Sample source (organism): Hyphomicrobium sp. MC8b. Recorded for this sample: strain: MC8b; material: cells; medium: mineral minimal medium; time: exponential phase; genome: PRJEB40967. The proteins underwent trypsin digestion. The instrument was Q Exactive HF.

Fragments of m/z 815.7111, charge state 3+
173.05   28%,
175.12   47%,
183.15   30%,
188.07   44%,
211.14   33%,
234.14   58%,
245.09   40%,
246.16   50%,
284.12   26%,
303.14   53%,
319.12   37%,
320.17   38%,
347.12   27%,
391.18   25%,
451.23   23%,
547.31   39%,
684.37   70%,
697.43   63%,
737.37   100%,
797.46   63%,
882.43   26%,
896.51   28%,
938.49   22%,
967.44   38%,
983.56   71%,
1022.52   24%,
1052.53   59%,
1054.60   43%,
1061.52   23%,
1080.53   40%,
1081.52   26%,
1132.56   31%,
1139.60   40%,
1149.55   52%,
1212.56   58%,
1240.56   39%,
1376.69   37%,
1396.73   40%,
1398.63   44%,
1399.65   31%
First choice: DGEPGEGM[+15.9949]M[+15.9949]LGSINEVLHALESK, probability 85%
Modifications: oxidation on M8 and oxidation on M9
Molecular formula: C101H165N27O39S2
Monoisotopic mass: 2444.1199 Da
Bond coverage: 8 of 22
Neutral mass: 2444.111 Da
Explained peaks: y2 +SK at 234.14, y5 +ALE at 547.31, y6 +H at 684.37, y7 +L at 797.46, y8 +V at 896.51, y10 +NE at 1139.60, y13 +GSI at 1396.73, b2 +DG at 173.05, internal GEP at 284.12, internal HALE at 451.23